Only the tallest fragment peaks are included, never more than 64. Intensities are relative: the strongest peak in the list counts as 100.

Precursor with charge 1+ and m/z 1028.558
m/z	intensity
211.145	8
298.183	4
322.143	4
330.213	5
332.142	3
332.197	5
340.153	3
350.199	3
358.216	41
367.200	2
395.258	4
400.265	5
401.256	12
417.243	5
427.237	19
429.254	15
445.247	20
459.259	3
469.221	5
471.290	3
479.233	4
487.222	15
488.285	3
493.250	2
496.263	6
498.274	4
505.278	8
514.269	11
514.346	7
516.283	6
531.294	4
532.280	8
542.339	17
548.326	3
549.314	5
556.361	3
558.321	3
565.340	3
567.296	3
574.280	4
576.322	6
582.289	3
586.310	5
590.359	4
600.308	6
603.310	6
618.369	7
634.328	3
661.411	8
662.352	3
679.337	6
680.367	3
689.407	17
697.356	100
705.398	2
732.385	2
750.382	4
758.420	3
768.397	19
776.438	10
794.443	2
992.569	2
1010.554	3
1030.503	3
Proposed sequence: FLAPLFSSF
How sure: very high, 99%
Modified residues: none
Share of listed intensity explained: 64%
Bond coverage: 6 of 8
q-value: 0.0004
Protein: Dolichyl-diphosphooligosaccharide--protein glycosyltransferase subunit STT3A (STT3A, P46977)
Organism: Homo sapiens
Residues whose order the peaks leave open: F1-L2, S8-F9
Matched peaks: y3 at 340.153, y4 at 487.222, y5 at 600.308, y6 at 697.356, y7 at 768.397, b3 at 332.197, b4 at 429.254, b5 at 542.339, b6 at 689.407, b7 at 776.438, y3-H2O at 322.143, y5-H2O at 582.289, y7-H2O at 750.382, b7-H2O at 758.420, a4 at 401.256, a5 at 514.346, a6 at 661.411, prec-H2O at 1010.554, internal PL at 211.145, internal PLF at 358.216, internal PLFS at 445.247, internal PLFSS at 532.280

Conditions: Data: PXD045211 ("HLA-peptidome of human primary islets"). The sample comes from Homo sapiens. The sample: material: pancreatic islets; clinical group: non-diabetic donor; treatment: none (untreated); extract: HLA class I-bound peptides (W6/32 immunoprecipitation). These are peptides measured without any protease digest. What were the spectra measured on? timsTOF SCP.